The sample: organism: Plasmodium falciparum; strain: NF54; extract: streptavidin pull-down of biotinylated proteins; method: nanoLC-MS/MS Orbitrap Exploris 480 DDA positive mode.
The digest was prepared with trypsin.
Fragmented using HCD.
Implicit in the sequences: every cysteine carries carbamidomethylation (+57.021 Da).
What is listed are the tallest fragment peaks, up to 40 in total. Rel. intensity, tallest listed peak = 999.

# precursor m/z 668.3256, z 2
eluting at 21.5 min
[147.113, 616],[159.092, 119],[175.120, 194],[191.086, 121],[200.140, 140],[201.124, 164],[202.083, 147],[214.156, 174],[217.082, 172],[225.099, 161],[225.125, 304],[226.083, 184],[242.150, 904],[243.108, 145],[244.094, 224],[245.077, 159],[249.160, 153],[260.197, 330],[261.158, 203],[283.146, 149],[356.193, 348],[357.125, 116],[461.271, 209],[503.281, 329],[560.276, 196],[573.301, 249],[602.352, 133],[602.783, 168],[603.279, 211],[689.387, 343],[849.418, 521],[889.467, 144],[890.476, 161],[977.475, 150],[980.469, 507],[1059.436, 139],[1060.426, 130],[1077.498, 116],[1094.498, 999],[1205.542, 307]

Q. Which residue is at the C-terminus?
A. Lysine, symbol K.

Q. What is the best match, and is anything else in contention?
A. IQNMCSVNEIK
Confidence: confident, 99%

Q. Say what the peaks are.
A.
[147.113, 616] y1,[159.092, 119] ?,[175.120, 194] ?,[191.086, 121] ?,[200.140, 140] ?,[201.124, 164] ?,[202.083, 147] ?,[214.156, 174] a2,[217.082, 172] ?,[225.099, 161] ?,[225.125, 304] b2-NH3,[226.083, 184] int(NE-H2O),[242.150, 904] b2,[243.108, 145] int(QN),[244.094, 224] int(NE),[245.077, 159] ?,[249.160, 153] ?,[260.197, 330] y2,[261.158, 203] ?,[283.146, 149] ?,[356.193, 348] b3,[357.125, 116] ?,[461.271, 209] ?,[503.281, 329] y4,[560.276, 196] ?,[573.301, 249] ?,[602.352, 133] y5,[602.783, 168] y10-H2O++,[603.279, 211] y10-H2O++ 13C,[689.387, 343] y6,[849.418, 521] y7,[889.467, 144] ?,[890.476, 161] ?,[977.475, 150] ?,[980.469, 507] ?,[1059.436, 139] ?,[1060.426, 130] ?,[1077.498, 116] ?,[1094.498, 999] y9,[1205.542, 307] ?

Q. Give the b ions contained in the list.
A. b2 and b3.

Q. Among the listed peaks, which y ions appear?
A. y1, y2, y4, y5, y6, y7 and y9.

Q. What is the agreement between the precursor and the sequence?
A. The expected m/z is 668.3234, making the error +3.3 ppm.